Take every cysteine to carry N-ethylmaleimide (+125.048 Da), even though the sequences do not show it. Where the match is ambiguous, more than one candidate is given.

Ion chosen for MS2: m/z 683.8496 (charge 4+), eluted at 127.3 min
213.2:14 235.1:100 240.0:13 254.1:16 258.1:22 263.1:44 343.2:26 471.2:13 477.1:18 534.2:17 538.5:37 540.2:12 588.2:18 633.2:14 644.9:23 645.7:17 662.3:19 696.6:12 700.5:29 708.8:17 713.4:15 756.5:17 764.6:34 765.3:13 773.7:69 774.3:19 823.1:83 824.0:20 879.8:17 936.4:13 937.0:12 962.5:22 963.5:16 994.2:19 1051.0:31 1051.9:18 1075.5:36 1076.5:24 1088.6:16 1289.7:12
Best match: DFLTGVLDNLVEQNVLNWKEEEK
Estimated probability: 0.99
Alternative assignments: none close
Modifications: none
Elemental formula: C122H190N30O41
Mass error: -0.4 ppm
Matched intensity: 70%
Backbone bonds with an ion: 13 of 22
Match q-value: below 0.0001
Organism: Homo sapiens
Precursor neutral mass: 2731.369 Da
Residues the ladder does not order: D1-F2, L3-T4, G5-V6, N14-V15, N17-W18, K19-K23
Matched peaks: a2 235.1 | y2-H2O 258.1 | b2 263.1 | b4 477.1 | y4 or b5 534.2 | y8^2 538.5 | b6 633.2 | y10^2 644.9 | y5 662.3 | y11^2 708.8 | y12-H2O^2 764.6 | y12^2 773.7 | y13^2 823.1 | y14^2 879.8 | y15^2 936.4 | y7 962.5 | y7 iso1 963.5 | y16^2 994.2 | y17^2 1051.0 | y8 1075.5 | y8 iso1 1076.5 | b10 1088.6

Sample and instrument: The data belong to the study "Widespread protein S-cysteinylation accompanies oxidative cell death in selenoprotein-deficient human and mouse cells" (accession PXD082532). The study covers Homo sapiens and Mus musculus. enzyme=trypsin. Instrument used: Orbitrap Fusion Lumos. Fragmentation used: HCD. Fragments were measured at unit resolution, so match them within 0.5 m/z.